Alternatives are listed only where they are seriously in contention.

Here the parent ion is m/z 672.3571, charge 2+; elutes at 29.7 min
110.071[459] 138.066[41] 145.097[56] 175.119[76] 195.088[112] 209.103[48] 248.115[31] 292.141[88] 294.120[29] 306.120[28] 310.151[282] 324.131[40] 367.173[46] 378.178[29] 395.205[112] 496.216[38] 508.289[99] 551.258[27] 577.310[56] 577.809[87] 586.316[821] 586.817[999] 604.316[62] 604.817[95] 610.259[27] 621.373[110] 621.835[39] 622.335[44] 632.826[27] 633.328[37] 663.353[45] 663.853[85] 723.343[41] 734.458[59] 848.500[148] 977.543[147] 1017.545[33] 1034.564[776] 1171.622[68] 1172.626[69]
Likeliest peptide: TAHGENLLLGYR
Certainty: very strong, 99%
Next best: none
PTMs: none
Error: +0.2 ppm
Share of listed intensity explained: 91%
Order not fixed by the main ion series: G10-Y11
Ions assigned: 175.119 y1, 395.205 y3, 508.289 y4, 621.373 y5, 734.458 y6, 848.500 y7, 977.543 y8, 1034.564 y9, 1171.622 y10, 586.316 y10²⁺, 621.835 y11²⁺, 310.151 b3, 367.173 b4, 496.216 b5, 610.259 b6, 723.343 b7, 378.178 y3-NH3, 1017.545 y9-NH3, 577.310 y10-H2O²⁺, 292.141 b3-H2O, 145.097 a2, 663.353 precursor-H2O²⁺, 195.088 int(HG), 209.103 int(AH), 306.120 int(HGE-H2O), 324.131 int(HGE), 110.071 immonium H, 586.817 y10²⁺ isotope, 622.335 y11²⁺ isotope, 1172.626 y10 isotope

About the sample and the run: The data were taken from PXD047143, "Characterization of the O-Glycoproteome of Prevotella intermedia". The biological material was derived from Prevotella intermedia ATCC 25611 = DSM 20706. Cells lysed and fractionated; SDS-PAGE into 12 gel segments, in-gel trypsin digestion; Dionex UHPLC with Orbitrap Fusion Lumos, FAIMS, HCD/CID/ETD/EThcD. Sample conditions: strain: ATCC 25611. Protease: trypsin. Note that the instrument was Orbitrap Fusion Lumos.